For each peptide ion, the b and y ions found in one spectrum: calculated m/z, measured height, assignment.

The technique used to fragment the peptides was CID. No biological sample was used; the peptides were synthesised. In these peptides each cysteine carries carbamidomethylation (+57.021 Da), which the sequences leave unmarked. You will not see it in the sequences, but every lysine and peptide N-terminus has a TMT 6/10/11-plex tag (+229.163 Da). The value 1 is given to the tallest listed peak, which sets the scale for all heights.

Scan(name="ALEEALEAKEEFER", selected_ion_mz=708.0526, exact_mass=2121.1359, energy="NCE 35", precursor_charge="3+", peak_list=[(301.207, 0.14, "b1"), (304.162, 0.01, "y2"), (414.291, 0.08, "b2"), (451.230, 0.26, "y3"), (533.790, 0.04, "y6²⁺"), (543.334, 0.21, "b3"), (569.309, 0.72, "y7²⁺"), (580.273, 0.22, "y4"), (633.830, 0.07, "y8²⁺"), (672.377, 0.35, "b4"), (690.372, 0.08, "y9²⁺"), (725.891, 0.29, "y10²⁺"), (743.414, 0.35, "b5"), (771.943, 0.57, "b10²⁺"), (790.412, 0.28, "y11²⁺"), (836.464, 0.86, "b11²⁺"), (854.933, 0.24, "y12²⁺"), (856.498, 0.21, "b6"), (909.998, 0.28, "b12²⁺"), (911.475, 0.42, "y13²⁺"), (974.519, 1.00, "b13²⁺"), (985.540, 0.40, "b7"), (1056.578, 0.06, "b8"), (1066.573, 0.06, "y6"), (1137.610, 0.07, "y7"), (1266.653, 0.04, "y8"), (1379.737, 0.01, "y9")])

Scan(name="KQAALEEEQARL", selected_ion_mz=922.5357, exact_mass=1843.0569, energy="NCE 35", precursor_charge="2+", peak_list=[(288.203, 0.02, "y2"), (359.240, 0.04, "y3"), (487.299, 0.31, "y4"), (550.347, 0.18, "b6²⁺"), (587.428, 0.50, "b1"), (614.869, 0.20, "b7²⁺"), (616.341, 0.43, "y5"), (679.390, 0.24, "b8²⁺"), (715.487, 0.37, "b2"), (743.419, 0.59, "b9²⁺"), (745.384, 0.61, "y6"), (778.938, 0.36, "b10²⁺"), (786.524, 0.36, "b3"), (856.988, 0.64, "b11²⁺"), (857.561, 1.00, "b4"), (874.427, 0.25, "y7"), (970.645, 0.31, "b5"), (987.511, 0.22, "y8"), (1058.548, 0.29, "y9"), (1099.688, 0.79, "b6"), (1129.585, 0.33, "y10"), (1228.730, 0.55, "b7"), (1257.643, 0.44, "y11"), (1357.773, 0.48, "b8"), (1485.831, 0.08, "b9"), (1556.868, 0.09, "b10")])

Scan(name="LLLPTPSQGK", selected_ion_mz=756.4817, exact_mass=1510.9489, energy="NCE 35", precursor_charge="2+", peak_list=[(343.254, 0.25, "b1"), (373.224, 0.02, "y5²⁺"), (376.276, 0.04, "y1"), (433.297, 0.06, "y2"), (456.338, 0.57, "b2"), (472.274, 0.01, "y7²⁺"), (528.816, 0.02, "y8²⁺"), (561.356, 0.03, "y3"), (569.422, 0.70, "b3"), (585.358, 0.02, "y9²⁺"), (648.388, 0.02, "y4"), (666.475, 0.02, "b4"), (745.441, 0.27, "y5"), (767.523, 0.07, "b5"), (846.488, 0.05, "y6"), (943.541, 1.00, "y7"), (951.608, 0.01, "b7"), (1056.625, 0.18, "y8"), (1079.666, 0.02, "b8"), (1136.688, 0.01, "b9"), (1169.709, 0.11, "y9")])

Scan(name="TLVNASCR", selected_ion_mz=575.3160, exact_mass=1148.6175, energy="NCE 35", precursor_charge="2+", peak_list=[(175.119, 0.20, "y1"), (247.113, 0.02, "y4²⁺"), (304.134, 0.04, "y5²⁺"), (331.218, 0.55, "b1"), (335.150, 0.08, "y2"), (353.669, 0.02, "y6²⁺"), (422.182, 0.13, "y3"), (444.302, 0.68, "b2"), (493.219, 0.23, "y4"), (543.370, 1.00, "b3"), (607.262, 0.50, "y5"), (657.413, 0.66, "b4"), (706.330, 0.67, "y6"), (728.450, 0.75, "b5"), (815.482, 0.76, "b6"), (819.414, 0.83, "y7"), (975.513, 0.33, "b7")])

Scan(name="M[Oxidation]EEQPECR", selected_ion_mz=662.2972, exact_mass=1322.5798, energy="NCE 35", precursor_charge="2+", peak_list=[(335.150, 1.00, "y2"), (635.291, 0.33, "b3"), (689.304, 0.67, "y5"), (763.349, 0.67, "b4"), (989.445, 0.67, "b6")])

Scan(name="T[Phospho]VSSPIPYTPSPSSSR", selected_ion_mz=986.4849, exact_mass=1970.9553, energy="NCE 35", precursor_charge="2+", peak_list=[(349.183, 0.01, "y3"), (411.184, 0.07, "b1"), (510.253, 0.04, "b2"), (533.268, 0.08, "y5"), (539.762, 0.02, "y10²⁺"), (596.304, 0.01, "y11²⁺"), (597.285, 0.06, "b3"), (620.300, 0.02, "y6"), (684.317, 0.05, "b4"), (717.353, 0.36, "y7"), (731.862, 0.01, "y14²⁺"), (781.369, 0.03, "b5"), (818.400, 0.22, "y8"), (894.453, 0.48, "b6"), (1078.516, 1.00, "y10"), (1154.570, 0.10, "b8"), (1191.600, 0.03, "y11"), (1255.617, 0.02, "b9"), (1288.653, 0.48, "y12"), (1352.670, 0.01, "b10"), (1375.685, 0.19, "y13"), (1439.702, 0.02, "b11"), (1462.717, 0.19, "y14"), (1561.786, 0.14, "y15")])

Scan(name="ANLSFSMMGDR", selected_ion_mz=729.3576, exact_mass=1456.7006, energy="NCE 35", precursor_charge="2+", peak_list=[(290.146, 0.02, "y2"), (301.207, 0.20, "b1"), (305.128, 0.01, "y5²⁺"), (347.167, 0.04, "y3"), (415.250, 0.43, "b2"), (478.208, 0.09, "y4"), (522.236, 0.01, "y9²⁺"), (528.334, 0.33, "b3"), (609.248, 0.10, "y5"), (615.366, 0.39, "b4"), (696.280, 0.20, "y6"), (762.435, 0.26, "b5"), (843.349, 0.26, "y7"), (849.467, 0.47, "b6"), (930.381, 0.65, "y8"), (980.507, 0.44, "b7"), (1043.465, 0.26, "y9"), (1111.548, 0.36, "b8"), (1157.508, 0.47, "y10"), (1168.569, 0.11, "b9"), (1283.596, 1.00, "b10")])

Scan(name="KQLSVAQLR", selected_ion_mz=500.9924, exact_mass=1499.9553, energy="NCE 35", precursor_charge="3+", peak_list=[(175.119, 0.07, "y1"), (294.218, 0.08, "b1²⁺"), (358.247, 0.13, "b2²⁺"), (414.789, 0.11, "b3²⁺"), (416.262, 0.01, "y3"), (458.305, 0.16, "b4²⁺"), (487.299, 0.06, "y4"), (507.839, 0.16, "b5²⁺"), (543.358, 0.30, "b6²⁺"), (586.367, 0.05, "y5"), (587.428, 0.03, "b1"), (607.387, 0.62, "b7²⁺"), (663.929, 0.12, "b8²⁺"), (673.399, 1.00, "y6"), (786.483, 0.05, "y7"), (914.542, 0.05, "y8"), (915.603, 0.03, "b4"), (1085.708, 0.01, "b6")])

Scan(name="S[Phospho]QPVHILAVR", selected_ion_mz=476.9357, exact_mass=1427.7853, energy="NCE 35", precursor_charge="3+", peak_list=[(175.119, 0.07, "y1"), (229.658, 0.01, "y4²⁺"), (274.187, 0.03, "y2"), (286.200, 0.01, "y5²⁺"), (345.224, 0.13, "y3"), (354.729, 0.59, "y6²⁺"), (397.169, 0.12, "b1"), (404.264, 0.04, "y7²⁺"), (429.707, 0.81, "b5²⁺"), (452.790, 0.32, "y8²⁺"), (458.309, 1.00, "y4"), (486.249, 0.12, "b6²⁺"), (516.819, 0.02, "y9²⁺"), (525.227, 0.19, "b2"), (542.791, 0.06, "b7²⁺"), (571.393, 0.53, "y5"), (578.310, 0.20, "b8²⁺"), (622.280, 0.03, "b3"), (627.844, 0.05, "b9²⁺"), (708.452, 0.40, "y6"), (721.348, 0.27, "b4"), (807.520, 0.01, "y7"), (858.407, 0.01, "b5")])